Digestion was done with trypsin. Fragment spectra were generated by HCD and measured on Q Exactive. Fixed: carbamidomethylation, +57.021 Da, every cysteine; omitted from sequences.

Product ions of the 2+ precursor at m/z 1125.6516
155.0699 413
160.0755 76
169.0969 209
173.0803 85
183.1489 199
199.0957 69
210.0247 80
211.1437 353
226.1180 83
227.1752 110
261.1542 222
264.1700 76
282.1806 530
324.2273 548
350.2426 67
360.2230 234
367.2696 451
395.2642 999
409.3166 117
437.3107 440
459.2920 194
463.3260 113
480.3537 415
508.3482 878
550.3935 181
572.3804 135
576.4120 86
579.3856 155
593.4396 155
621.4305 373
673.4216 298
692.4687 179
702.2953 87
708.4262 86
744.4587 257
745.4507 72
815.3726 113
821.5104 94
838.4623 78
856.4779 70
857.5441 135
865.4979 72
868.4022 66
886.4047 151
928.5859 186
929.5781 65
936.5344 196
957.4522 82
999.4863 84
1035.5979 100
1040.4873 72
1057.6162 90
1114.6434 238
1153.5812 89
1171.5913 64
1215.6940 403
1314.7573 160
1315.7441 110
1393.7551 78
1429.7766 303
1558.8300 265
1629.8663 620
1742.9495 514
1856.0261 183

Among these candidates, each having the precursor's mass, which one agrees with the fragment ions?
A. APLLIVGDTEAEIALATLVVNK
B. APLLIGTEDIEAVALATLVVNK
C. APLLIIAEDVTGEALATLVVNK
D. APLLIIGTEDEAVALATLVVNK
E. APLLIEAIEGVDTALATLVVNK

C
How many b and y ions match? 15 for A, 15 for B, 27 for C, 17 for D and 18 for E.

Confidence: firm
Peak assignments: 169.0969 [b2], 183.1489 [internal PL-CO], 211.1437 [internal PL], 227.1752 [internal LL], 261.1542 [y2], 264.1700 [b3-H2O], 282.1806 [b3], 324.2273 [internal PLL], 360.2230 [y3], 367.2696 [a4], 395.2642 [b4], 437.3107 [internal PLLI], 459.2920 [y4], 480.3537 [a5], 508.3482 [b5], 550.3935 [internal PLLII], 572.3804 [y5], 593.4396 [a6], 621.4305 [b6], 673.4216 [y6], 692.4687 [b7], 744.4587 [y7], 821.5104 [b8], 857.5441 [y8], 928.5859 [y9], 936.5344 [b9], 1035.5979 [b10], 1057.6162 [y10], 1114.6434 [y11], 1215.6940 [y12], 1314.7573 [y13], 1393.7551 [b14], 1429.7766 [y14], 1558.8300 [y15], 1629.8663 [y16], 1742.9495 [y17], 1856.0261 [y18]